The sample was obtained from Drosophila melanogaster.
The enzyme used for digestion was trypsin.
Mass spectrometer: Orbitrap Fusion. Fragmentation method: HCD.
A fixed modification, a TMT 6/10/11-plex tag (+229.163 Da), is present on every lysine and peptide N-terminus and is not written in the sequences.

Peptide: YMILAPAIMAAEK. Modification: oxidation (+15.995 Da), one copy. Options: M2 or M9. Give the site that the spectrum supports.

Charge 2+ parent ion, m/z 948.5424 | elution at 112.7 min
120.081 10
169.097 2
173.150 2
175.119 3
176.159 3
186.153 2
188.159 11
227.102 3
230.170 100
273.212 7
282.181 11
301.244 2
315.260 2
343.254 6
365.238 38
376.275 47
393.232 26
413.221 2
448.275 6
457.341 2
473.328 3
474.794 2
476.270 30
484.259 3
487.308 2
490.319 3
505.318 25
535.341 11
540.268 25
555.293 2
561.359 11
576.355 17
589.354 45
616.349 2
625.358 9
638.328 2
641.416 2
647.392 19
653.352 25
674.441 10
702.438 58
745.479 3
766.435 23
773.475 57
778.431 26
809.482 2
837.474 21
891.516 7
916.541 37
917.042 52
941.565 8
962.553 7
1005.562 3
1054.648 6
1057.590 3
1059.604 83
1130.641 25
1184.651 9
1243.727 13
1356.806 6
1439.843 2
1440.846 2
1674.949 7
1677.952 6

Take b3 at 653.352, y5 at 778.431 and y8 at 1059.604: this evidence fits M2 and not M9. M2 is the modified position, so the peptide reads YM(ox)ILAPAIMAAEK.

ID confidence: 99%
Ions assigned:
  169.097 internal AP
  230.170 tag ion
  282.181 internal LAP
  365.238 a1
  376.275 y1
  393.232 b1
  413.221 internal PAIM
  476.270 b2-CH4SO
  484.259 internal PAIMA
  487.308 y2-H2O
  505.318 y2
  540.268 b2
  555.293 internal PAIMAA
  576.355 y3
  589.354 b3-CH4SO
  625.358 a3
  647.392 y4
  653.352 b3
  702.438 b4-CH4SO
  766.435 b4
  773.475 b5-CH4SO
  778.431 y5
  809.482 a5
  837.474 b5
  891.516 y6
  916.541 p-CH4SO++
  917.042 p-CH4SO++ iso1
  941.565 b7-CH4SO
  962.553 y7
  1005.562 b7
  1054.648 b8-CH4SO
  1059.604 y8
  1130.641 y9
  1243.727 y10
  1356.806 y11
  1439.843 y12-CH4SO
  1440.846 y12-CH4SO iso1